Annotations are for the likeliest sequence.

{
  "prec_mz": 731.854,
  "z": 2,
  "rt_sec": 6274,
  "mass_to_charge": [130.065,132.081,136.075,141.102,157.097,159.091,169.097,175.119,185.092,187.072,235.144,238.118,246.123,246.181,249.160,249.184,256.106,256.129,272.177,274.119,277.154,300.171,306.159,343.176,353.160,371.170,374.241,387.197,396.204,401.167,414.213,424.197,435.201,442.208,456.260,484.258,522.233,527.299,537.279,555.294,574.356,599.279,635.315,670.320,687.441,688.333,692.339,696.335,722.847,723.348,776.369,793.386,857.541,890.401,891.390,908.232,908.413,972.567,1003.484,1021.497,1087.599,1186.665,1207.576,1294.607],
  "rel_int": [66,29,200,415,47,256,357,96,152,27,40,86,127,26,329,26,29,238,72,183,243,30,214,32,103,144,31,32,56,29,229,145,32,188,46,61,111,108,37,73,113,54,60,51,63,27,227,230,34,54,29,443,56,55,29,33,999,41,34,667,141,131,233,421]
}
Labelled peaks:
175.119: y1 +R
306.159: y2 +M
435.201: y3 +E
522.233: y4 +S
635.315: y5 +L
692.339: y6 +G
793.386: y7 +T
908.413: y8 +D
1021.497: y9 +I
1207.576: y10 +W
1294.607: y11 +S
696.335: y12^2 +P
169.097: b2 +AP
256.129: b3 +S
442.208: b4 +W
555.294: b5 +I
670.320: b6 +D
890.401: y8-H2O
891.390: y8-NH3
1003.484: y9-H2O
238.118: b3-H2O
424.197: b4-H2O
537.279: b5-H2O
141.102: a2
414.213: a4
527.299: a5
722.847: precursor-H2O^2
157.097: int. PS-CO
185.092: int. PS
246.123: int. SW-CO
256.106: int. SW-H2O
272.177: int. WI-CO
274.119: int. SW
300.171: int. WI
353.160: int. PSW-H2O
371.170: int. PSW
484.258: int. PSWI
599.279: int. PSWID
159.091: immonium W
723.348: precursor-H2O^2 13C
Leading candidate: APSWIDTGLSEMR
Estimated confidence: 99%
Next best: none
Molecular formula: C63H99N17O21S; Explained intensity: 79%; Bonds covered: 12 of 12; Protein's organism: Mus musculus; Residues whose order the peaks leave open: none

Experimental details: The specimen is from Mus musculus. Retinal proteomes of inherited retinal degeneration mouse models were compared with age- and sex-matched wild-type mice to find shared disease pathways and possible drug targets in retinitis pigmentosa. This set holds the rd10 cohort reared in darkness to postnatal day 28, then moved to cyclic light and sampled at postnatal day 38, with 6 rd10 and 6 wild-type retinas analysed by data-dependent acquisition. The sample: material: retina; genotype: Pde6b rd10 homozygous; health: retinitis pigmentosa model; time: postnatal day 38; setting: dark rearing to postnatal day 28, then cyclic light rearing for 9 days; sex: male. The sample was digested using trypsin. Recorded with HCD fragmentation (instrument: Q Exactive).